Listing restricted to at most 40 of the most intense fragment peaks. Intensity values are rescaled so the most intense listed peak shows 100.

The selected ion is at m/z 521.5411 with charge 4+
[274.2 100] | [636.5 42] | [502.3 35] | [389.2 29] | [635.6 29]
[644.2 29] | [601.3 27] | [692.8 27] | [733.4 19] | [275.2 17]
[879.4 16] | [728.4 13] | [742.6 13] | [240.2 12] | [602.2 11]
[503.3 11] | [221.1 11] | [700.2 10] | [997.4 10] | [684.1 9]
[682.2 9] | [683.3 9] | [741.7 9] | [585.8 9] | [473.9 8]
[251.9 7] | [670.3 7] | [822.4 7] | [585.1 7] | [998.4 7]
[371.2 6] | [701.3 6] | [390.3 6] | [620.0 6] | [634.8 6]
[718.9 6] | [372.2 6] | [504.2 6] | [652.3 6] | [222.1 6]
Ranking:
1. EKLEEALTSREPVVIDVR (99%)
Calculated monoisotopic mass: 2082.1321 Da
Bonds covered: 8 of 17
Source protein: Acetolactate synthase large subunit (ilvB, P37251)
Protein positions: 532-549
Neutral mass: 2082.135 Da
Fragment ions:
b2-H2O: 240.2
y4++: 251.9
y2: 274.2
y3: 389.2
y3 isotope: 390.3
y4: 502.3
y4 isotope: 503.3
y10++: 585.1
y5: 601.3
y5 isotope: 602.2
b11-H2O++: 634.8
y11++ or b11-NH3++: 635.6
b11++: 644.2
y17+++: 652.3
b6-H2O or y6-H2O: 682.2
b12++ or y12++: 692.8
b6 or y6: 700.2
y13-H2O++: 718.9
y13++: 728.4
b13++: 741.7

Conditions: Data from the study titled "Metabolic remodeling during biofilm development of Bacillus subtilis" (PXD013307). This one is from Bacillus subtilis subsp. subtilis NCIB 3610 = ATCC 6051 = DSM 10. Cell pellets lysed in 6 M guanidine HCl with heating, methanol precipitation, reduction/alkylation (TCEP/CAA) in urea, overnight trypsin digestion, Strata-X desalting; peptides analysed by nanoLC-MS/MS on Orbitrap instruments. Digested with trypsin. Fragment ions were generated by HCD. Fragment m/z values are accurate only to about 0.5.